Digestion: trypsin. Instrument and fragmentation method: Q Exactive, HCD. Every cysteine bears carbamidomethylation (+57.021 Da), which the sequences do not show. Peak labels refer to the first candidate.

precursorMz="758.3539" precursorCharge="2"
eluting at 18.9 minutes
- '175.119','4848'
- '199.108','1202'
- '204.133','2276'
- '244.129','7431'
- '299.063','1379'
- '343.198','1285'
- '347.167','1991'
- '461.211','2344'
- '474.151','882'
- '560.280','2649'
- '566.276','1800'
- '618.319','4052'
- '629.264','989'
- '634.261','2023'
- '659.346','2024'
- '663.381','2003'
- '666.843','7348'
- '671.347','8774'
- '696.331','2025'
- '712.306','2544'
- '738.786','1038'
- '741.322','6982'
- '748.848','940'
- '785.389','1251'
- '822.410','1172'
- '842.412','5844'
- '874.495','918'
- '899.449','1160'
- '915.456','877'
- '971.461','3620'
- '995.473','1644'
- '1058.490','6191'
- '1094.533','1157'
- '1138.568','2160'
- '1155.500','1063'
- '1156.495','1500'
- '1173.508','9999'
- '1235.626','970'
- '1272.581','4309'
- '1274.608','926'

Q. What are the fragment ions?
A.
175.12,y1+
244.13,b3+
343.20,b4+
347.17,y3+
461.21,y4+
671.35,y6+
785.39,y7+
842.41,y8+
971.46,y9+
1058.49,y10+
1155.50,y11-H2O+
1156.50,y11-NH3+
1173.51,y11+
1272.58,y12+

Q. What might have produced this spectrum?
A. SGVVDSEGNPINGDR, probability 0.99

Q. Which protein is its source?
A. phosphoglucomutase (alpha-D-glucose-1,6-bisphosphate-dependent) (LOC104247987, A0A1U7YKF1, Nicotiana sylvestris), residues 77 to 91; the same sequence is also encoded elsewhere (other genes: 2).

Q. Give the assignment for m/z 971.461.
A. m/z 971.461 is y9+: the last 9 residues (EGNPINGDR), charge 1+.

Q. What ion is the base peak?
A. m/z 1173.508 is assigned as y11+, that is, the last 11 residues (DSEGNPINGDR), charge 1+.